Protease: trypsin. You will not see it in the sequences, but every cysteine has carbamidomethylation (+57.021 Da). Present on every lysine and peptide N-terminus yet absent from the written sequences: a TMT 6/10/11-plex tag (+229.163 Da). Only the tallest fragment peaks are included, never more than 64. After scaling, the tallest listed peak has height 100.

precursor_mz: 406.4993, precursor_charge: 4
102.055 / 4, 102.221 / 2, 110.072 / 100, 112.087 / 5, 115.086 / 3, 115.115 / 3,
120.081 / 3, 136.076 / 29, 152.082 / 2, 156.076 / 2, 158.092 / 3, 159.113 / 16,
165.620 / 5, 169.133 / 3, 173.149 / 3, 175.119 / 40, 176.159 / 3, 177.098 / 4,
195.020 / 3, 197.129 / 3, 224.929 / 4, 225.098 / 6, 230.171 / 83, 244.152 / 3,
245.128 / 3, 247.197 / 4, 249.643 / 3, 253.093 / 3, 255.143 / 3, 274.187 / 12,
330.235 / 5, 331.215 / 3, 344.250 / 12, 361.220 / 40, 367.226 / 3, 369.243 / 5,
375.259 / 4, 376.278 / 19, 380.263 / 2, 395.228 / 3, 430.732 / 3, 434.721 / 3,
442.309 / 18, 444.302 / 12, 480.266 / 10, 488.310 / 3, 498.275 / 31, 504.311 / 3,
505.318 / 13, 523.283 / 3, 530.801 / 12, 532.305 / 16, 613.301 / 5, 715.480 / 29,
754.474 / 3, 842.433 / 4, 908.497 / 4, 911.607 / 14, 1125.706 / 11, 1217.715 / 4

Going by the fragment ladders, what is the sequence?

With a charge of 4+, the precursor at m/z 406.4993 amounts to 1621.968 Da as a neutral molecule.

Start at 19.018 (water plus a proton) and follow the y series from the C-terminus:
y1 175.119: +156.101 = R
y2 274.187: +99.068 = V
y3 361.220: +87.033 = S
y4 498.275: +137.055 = H
y5 613.301: +115.026 = D
y? 908.497: +295.196 = a stretch of undetermined residues
Difference between MH+ and the last y ion: 714.48 = a gap that fits K(+229.16) + Q, after taking off the terminal +229.16 (order open)

b series, N-terminal residue first, counted from a proton (1.007):
b2 715.480: +714.473 = a gap that fits K(+229.16) + Q, after taking off the terminal +229.16 (order open)
b4 911.607: +196.127 = a gap that fits P + V (order open)
b6 1125.706: +214.099 = a gap that fits D + V (order open)

Given the precursor mass, the b ion at 911.607 and the y ion at 613.301 break bonds that are 99.07 apart: V

Sequence with mass gaps: [714.473 Da][196.127 Da]VDHSVR.

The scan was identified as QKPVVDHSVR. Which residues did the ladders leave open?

Gap 714.473 -> (+229.16)-QK(+229.16) (714.479)
Gap 196.127 -> PV (196.121)
Calculated mass 1621.967 Da; observed 1621.968 Da.

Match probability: 0.99
Peak labels:
  175.119 y1+
  274.187 y2+
  361.220 y3+
  498.275 y4+
  249.643 y4++
  613.301 y5+
  908.497 y8+
  715.480 b2+
  911.607 b4+
  1125.706 b6+
  158.092 y1-NH3+
  480.266 y4-H2O+
  330.235 a1+
  169.133 internal PV-CO
  197.129 internal PV
  225.098 internal HS
  253.093 internal DH
  110.072 immonium H
  112.087 immonium R-NH3
  230.171 tag ion